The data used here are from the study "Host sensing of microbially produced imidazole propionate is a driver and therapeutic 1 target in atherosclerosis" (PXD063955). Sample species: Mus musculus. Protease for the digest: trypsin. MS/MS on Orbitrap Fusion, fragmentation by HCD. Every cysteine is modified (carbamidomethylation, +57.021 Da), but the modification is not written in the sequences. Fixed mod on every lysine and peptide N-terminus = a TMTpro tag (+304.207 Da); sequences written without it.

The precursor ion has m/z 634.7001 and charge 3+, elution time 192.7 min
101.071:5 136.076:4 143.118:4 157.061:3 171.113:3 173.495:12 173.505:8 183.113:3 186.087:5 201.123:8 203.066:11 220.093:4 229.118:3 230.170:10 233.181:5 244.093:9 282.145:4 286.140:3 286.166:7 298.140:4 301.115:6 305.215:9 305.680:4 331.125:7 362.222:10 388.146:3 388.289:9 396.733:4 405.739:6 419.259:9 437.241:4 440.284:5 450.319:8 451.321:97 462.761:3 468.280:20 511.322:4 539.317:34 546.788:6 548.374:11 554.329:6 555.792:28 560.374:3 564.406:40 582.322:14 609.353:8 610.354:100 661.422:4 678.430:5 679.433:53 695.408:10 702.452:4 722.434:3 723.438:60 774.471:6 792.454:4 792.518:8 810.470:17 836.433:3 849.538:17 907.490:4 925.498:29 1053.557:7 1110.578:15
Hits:
* YAALSDQGLDIK - 99%
PTMs: only the fixed ones; Share of listed intensity explained: 73%; Source protein: Palladin (Palld, Q9ET54); Position in protein: 1373-1384; Species: Mus musculus
Identified fragments: y1 +K at 451.321, y2 +I at 564.406, y3 +D at 679.433, y4 +L at 792.518, y5 +G at 849.538, b1 +Y at 468.280, b2 +A at 539.317, b3 +A at 610.354, b4 +L at 723.438, b5 +S at 810.470, b6 +D at 925.498, b7 +Q at 1053.557, b8 +G at 1110.578, y3-H2O at 661.422, b5-H2O at 792.454, b6-H2O at 907.490, a1 at 440.284, a2 at 511.322, int GL-CO at 143.118, int GL at 171.113, int LS-H2O at 183.113, int QG at 186.087, int LS at 201.123, int SD at 203.066, int LD at 229.118, int DQ at 244.093, int GLD at 286.140, int DQG at 301.115, int SDQ at 331.125, int SDQG at 388.146, imm Q at 101.071, imm Y at 136.076, tag ion at 305.215